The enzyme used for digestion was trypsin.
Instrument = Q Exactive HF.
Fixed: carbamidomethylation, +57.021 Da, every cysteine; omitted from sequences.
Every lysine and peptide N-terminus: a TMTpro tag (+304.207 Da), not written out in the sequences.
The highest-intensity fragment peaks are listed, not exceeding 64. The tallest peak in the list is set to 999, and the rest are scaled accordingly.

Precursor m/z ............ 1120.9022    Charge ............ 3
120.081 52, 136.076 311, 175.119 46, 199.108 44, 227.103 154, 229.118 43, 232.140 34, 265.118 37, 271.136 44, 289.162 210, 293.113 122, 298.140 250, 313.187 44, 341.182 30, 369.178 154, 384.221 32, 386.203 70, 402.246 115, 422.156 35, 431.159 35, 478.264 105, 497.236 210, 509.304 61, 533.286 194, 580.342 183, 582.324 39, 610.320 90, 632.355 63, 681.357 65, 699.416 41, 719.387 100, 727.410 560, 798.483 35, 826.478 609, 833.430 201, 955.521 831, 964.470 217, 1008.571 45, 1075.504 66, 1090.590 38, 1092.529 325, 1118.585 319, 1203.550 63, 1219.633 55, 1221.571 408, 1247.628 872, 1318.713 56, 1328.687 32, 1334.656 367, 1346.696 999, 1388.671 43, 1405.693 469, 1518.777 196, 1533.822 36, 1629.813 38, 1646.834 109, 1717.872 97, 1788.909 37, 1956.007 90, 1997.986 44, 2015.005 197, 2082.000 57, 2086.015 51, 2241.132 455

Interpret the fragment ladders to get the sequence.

The neutral mass is 3359.685 Da for the 3+ precursor at m/z 1120.9022.

Start at 19.018 (water plus a proton) and follow the y series from the C-terminus:
y1 175.119: +156.101 = R
y2 232.140: +57.021 = G
y3 289.162: +57.022 = G
y4 402.246: +113.084 = L/I
y5 533.286: +131.040 = M
y6 632.355: +99.069 = V
y7 719.387: +87.032 = S
y8 833.430: +114.043 = N
y9 964.470: +131.040 = M
y10 1092.529: +128.059 = Q
y11 1221.571: +129.042 = E
y12 1334.656: +113.085 = L/I
y13 1405.693: +71.037 = A
y14 1518.777: +113.084 = L/I
y15 1646.834: +128.057 = Q
y16 1717.872: +71.038 = A
y17 1788.909: +71.037 = A
y19 2015.005: +226.096 = a gap, perhaps E + P
Step from the last y ion to MH+: 1345.69 = a gap that this step does not resolve

b series, N-terminal residue first, counted from a proton (1.007):
b2 509.304: +508.297 = a gap, perhaps F + G, after taking off the terminal +304.21
b3 580.342: +71.038 = A
b4 727.410: +147.068 = F
b5 826.478: +99.068 = V
b6 955.521: +129.043 = E
b7 1118.585: +163.064 = Y
b8 1247.628: +129.043 = E
b9 1346.696: +99.068 = V
b? 1956.007: +609.311 = a gap that this step does not resolve

The steps fix <508.297>AFVEYEV<226.096>AAQLALEQMNSVMLGGR, where a mass stands for residues that they leave open. Read L as L or I.

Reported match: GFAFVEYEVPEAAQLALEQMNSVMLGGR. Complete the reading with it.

508.297: [TMTpro]-GF, 508.297 by calculation
226.096: PE, 226.095 by calculation
Whole peptide: calculated 3359.685 Da, measured 3359.685.

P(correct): 0.99
Fragment ions: 175.12 = y(1); 232.14 = y(2); 289.16 = y(3); 402.25 = y(4); 533.29 = y(5); 632.36 = y(6); 719.39 = y(7); 833.43 = y(8); 964.47 = y(9); 1092.53 = y(10); 1221.57 = y(11); 1334.66 = y(12); 1405.69 = y(13); 1518.78 = y(14); 1646.83 = y(15); 1717.87 = y(16); 1788.91 = y(17); 2015.01 = y(19); 509.30 = b(2); 580.34 = b(3); 727.41 = b(4); 826.48 = b(5); 955.52 = b(6); 1118.59 = b(7); 1247.63 = b(8); 1346.70 = b(9); 1956.01 = b(15); 1075.50 = y(10)-NH3; 1203.55 = y(11)-H2O; 1388.67 = y(13)-NH3; 1629.81 = y(15)-NH3; 1997.99 = y(19)-NH3; 1328.69 = b(9)-H2O; 699.42 = a(4); 798.48 = a(5); 1090.59 = a(7); 1219.63 = a(8); 199.11 = int(PE-CO); 227.10 = int(PE); 229.12 = int(VE); 265.12 = int(EY-CO); 293.11 = int(EY); 298.14 = int(PEA); 313.19 = int(AQL); 369.18 = int(PEAA); 384.22 = int(AAQL); 422.16 = int(EYE); 497.24 = int(PEAAQ); 610.32 = int(PEAAQL); 120.08 = imm. F; 136.08 = imm. Y